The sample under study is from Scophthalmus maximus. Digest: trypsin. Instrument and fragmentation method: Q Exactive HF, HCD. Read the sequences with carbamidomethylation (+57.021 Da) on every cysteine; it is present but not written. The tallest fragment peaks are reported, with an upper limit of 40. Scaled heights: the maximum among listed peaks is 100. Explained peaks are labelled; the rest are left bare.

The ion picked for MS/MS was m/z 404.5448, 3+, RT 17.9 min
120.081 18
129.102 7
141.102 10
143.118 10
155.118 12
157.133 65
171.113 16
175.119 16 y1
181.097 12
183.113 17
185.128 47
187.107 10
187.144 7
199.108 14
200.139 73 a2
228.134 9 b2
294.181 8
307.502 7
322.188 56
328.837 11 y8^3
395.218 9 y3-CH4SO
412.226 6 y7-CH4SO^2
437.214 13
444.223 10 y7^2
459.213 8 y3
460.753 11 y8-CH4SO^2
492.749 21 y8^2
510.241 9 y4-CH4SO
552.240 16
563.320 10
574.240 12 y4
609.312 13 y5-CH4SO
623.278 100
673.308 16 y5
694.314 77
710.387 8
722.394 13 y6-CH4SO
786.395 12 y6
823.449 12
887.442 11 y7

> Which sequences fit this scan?
NLPTLVDHM[Oxidation]R (confidence 99%)
Probable co-eluting peptide: LAADDFR/2 at m/z 404.20, with b2 185.128, y2 322.188, y3 437.214, y4 552.240, y5 623.278, y6 694.314